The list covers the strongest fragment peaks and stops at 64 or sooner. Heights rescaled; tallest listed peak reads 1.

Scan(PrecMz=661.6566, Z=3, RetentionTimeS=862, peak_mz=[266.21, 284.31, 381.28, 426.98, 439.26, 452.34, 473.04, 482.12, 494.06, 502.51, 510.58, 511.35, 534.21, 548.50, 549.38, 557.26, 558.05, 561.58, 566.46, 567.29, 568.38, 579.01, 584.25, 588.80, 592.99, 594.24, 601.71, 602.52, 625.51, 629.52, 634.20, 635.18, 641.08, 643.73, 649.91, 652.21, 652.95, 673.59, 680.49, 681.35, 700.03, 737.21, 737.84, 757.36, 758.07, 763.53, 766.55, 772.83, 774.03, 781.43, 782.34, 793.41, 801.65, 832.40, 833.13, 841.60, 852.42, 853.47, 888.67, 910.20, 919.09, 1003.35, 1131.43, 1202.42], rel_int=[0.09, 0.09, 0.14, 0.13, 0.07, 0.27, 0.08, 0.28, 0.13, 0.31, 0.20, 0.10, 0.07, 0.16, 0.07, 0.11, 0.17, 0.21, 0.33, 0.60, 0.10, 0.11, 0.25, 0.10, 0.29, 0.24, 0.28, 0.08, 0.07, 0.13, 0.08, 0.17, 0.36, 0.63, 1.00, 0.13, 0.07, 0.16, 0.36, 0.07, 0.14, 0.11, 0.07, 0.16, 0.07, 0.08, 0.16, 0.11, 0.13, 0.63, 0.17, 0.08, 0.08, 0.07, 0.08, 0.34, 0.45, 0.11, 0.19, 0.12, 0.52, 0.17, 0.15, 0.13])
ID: TTVHAYTNDQATLDAPHK, 99%
Chemical formula: C85H131N25O30
Precursor mass error: -0.7 ppm
Explained intensity: 58%
Source protein: Glyceraldehyde-3-phosphate dehydrogenase (gap, A0A5D0WNV3)
Organism: Acetobacterium wieringae
Observed mass: 1981.948 Da
Residues the ladder does not order: T1-V3, Y6-N8
Fragment assignments:
284.31	y2
381.28	y3
452.34	y4
567.29	y5
680.49	y6
781.43	y7
852.42	y8
426.98	y8²⁺
548.50	y10²⁺
737.84	y13²⁺
772.83	y14²⁺
841.60	y15²⁺
561.58	y15³⁺
439.26	b4
1003.35	b9
502.51	b9²⁺
1131.43	b10
566.46	b10²⁺
1202.42	b11
601.71	b11²⁺
652.21	b12²⁺
766.55	b14²⁺
919.09	b17²⁺
266.21	y2-H2O
763.53	y7-H2O
832.40	y15-H2O²⁺
557.26	b10-H2O²⁺
592.99	b11-H2O²⁺
700.03	b13-H2O²⁺
910.20	b17-H2O²⁺
757.36	b14-H2O²⁺ or b7-NH3
568.38	y5 13C
681.35	y6 13C
782.34	y7 13C
853.47	y8 13C

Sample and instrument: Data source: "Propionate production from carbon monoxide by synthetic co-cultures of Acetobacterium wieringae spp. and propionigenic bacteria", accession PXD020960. Species listed for the study: Acetobacterium wieringae and Anaerotignum neopropionicum DSM 3847. Recorded for this sample: strain: Acetobacterium wieringae strain JM + Anaerotignum neopropionicum DSM 3847; material: cell pellet; treatment: carbon monoxide with 20 mM acetate; medium: basal medium with 1 mM formate, 0.1 g/L yeast extract, 20 mM acetate, CO/N2/CO2 (50:30:20) headspace; time: day 4; extract: SDS lysate, in-gel trypsin digest; fraction: gel slice 2. The enzyme used for digestion was trypsin. Instrument used: LTQ Orbitrap. Fragmentation used: CID. Fragment m/z values are accurate only to about 0.5.